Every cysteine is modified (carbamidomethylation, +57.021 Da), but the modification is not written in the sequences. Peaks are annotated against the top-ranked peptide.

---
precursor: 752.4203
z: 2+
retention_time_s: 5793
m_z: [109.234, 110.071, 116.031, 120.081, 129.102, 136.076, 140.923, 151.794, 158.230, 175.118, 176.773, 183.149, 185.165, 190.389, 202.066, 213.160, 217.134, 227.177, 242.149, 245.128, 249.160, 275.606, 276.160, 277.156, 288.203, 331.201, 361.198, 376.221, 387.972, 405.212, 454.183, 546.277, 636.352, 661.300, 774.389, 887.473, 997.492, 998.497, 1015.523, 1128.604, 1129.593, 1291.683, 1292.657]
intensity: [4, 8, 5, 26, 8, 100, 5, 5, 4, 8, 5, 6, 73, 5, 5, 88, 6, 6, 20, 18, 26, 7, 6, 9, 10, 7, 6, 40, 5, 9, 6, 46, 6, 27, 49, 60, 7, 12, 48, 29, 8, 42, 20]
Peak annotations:
imm Y: 136.076
y1: 175.118
a2: 185.165
b2: 213.160
internal-IL: 227.177
internal-LQ: 242.149
internal-YL-CO: 249.160
internal-YL: 277.156
y2: 361.198
b3: 376.221
internal-YLQ: 405.212
y4: 546.277
y5: 661.300
y6: 774.389
y7: 887.473
y8-NH3: 998.497
y8: 1015.523
y9: 1128.604
y9 iso1: 1129.593
y10: 1291.683
Call: IVYLQILDNAWR, probability 99%
Molecular formula: C71H110N18O18
Backbone bonds with an ion: 9 of 11
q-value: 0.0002
Source protein: Protein translocase subunit SecA (secA, O25475)
Protein's organism: Helicobacter pylori
Neutral mass: 1502.826 Da

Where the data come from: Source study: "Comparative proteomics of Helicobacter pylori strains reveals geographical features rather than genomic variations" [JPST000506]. The study profiles the whole proteomes of 7 Helicobacter pylori strains by LC-MS/MS. It searches the data against a non-redundant tryptic peptide database built from 52 sequenced H. pylori genomes, so that strains without a sequenced genome can also be analysed. Strains are clustered by proteome profile and compared with genome-based clustering, and phosphorylation sites are identified. Experimental condition: organism: Helicobacter pylori. Proteolysis: trypsin.